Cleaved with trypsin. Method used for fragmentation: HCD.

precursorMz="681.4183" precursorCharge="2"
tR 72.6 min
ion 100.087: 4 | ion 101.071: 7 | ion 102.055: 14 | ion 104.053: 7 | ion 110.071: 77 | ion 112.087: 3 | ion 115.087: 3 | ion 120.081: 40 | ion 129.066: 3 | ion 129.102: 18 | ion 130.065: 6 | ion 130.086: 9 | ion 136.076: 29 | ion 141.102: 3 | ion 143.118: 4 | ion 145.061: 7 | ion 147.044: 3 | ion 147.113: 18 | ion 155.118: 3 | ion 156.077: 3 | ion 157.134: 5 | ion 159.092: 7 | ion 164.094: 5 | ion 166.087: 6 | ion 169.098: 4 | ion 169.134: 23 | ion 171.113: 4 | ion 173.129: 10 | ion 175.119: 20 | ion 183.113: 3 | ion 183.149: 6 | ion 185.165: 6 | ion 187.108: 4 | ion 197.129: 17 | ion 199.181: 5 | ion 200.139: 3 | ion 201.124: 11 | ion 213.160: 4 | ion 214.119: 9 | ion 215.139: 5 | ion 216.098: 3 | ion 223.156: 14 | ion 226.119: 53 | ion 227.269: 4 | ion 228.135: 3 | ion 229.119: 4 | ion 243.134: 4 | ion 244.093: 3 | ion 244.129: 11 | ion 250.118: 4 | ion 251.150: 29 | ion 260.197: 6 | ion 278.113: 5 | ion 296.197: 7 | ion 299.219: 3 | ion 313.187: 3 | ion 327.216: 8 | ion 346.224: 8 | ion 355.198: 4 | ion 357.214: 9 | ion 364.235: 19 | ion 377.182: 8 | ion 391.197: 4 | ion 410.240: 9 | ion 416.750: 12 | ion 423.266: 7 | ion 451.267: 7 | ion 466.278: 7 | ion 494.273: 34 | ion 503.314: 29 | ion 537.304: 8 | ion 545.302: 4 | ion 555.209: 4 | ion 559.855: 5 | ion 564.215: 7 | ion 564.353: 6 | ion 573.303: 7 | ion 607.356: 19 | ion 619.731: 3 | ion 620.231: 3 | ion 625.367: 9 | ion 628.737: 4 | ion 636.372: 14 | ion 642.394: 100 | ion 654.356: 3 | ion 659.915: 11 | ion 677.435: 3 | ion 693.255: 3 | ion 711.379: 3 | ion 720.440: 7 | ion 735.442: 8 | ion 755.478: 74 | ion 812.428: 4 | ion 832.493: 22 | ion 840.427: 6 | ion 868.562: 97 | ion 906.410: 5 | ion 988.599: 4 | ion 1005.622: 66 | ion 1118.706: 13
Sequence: (carb)-TVLHLIPSGILR 85%
Mods: carbamylation on the N-terminus | Molecular formula: C62H108N18O16 | Monoisotopic mass: 1360.8191 Da | Cleavages seen: 7 of 11 | Order not shown by the fragments: P7-L11
Matched peaks: 110.071 imm(H), 112.087 imm(R-NH3), 143.118 GI-CO internal, 145.061 b1, 171.113 GI internal, 175.119 y1, 185.165 VL-CO internal, 213.160 VL internal, 223.156 LH-CO internal, 226.119 b2-H2O, 244.129 b2, 251.150 LH internal, 313.187 y6-NH3 2+, 355.198 IPSG internal, 357.214 b3, 364.235 LHL internal, 466.278 a4, 494.273 b4, 503.314 y9 2+, 559.855 y10 2+, 607.356 b5, 625.367 y6-NH3, 642.394 y6, 720.440 b6, 755.478 y7, 868.562 y8, 988.599 y9-NH3, 1005.622 y9, 1118.706 y10